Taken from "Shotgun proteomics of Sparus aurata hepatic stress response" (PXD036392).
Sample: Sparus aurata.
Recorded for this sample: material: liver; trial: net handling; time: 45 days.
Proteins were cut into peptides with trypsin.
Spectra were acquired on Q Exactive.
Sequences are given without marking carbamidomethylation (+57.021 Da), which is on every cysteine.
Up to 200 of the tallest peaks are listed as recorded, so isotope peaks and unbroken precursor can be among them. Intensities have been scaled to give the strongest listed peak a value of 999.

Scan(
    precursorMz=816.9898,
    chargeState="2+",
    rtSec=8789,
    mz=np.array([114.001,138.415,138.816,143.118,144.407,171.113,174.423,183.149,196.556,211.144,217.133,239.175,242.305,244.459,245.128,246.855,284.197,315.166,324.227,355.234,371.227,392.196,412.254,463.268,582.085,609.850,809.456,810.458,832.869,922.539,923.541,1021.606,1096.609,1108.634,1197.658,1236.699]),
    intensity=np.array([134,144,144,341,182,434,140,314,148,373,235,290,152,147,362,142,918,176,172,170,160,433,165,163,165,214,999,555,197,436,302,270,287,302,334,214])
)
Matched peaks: y7 (809.456); y8 +L (922.539); y9 +V (1021.606); y10 +S (1108.634); y11 +Q (1236.699); b2 +GI (171.113); b3 +I (284.197); y11-18^2+ (609.850); a2 (143.118); int(LP-28) (183.149); int(LP) (211.144); int(PF-28) (217.133); int(PF) (245.128); int(QSV) (315.166); int(IIQ) (355.234); int(PFF) (392.196); y7 13C (810.458); y8 13C (923.541)
Peptide: GIIIQSVLPFFVATK (confidence 99%)
PTMs: none
Error: -0.0 ppm
Intensity explained: 68%
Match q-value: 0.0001
Stretches of unproven order: G1-I2, P9-K15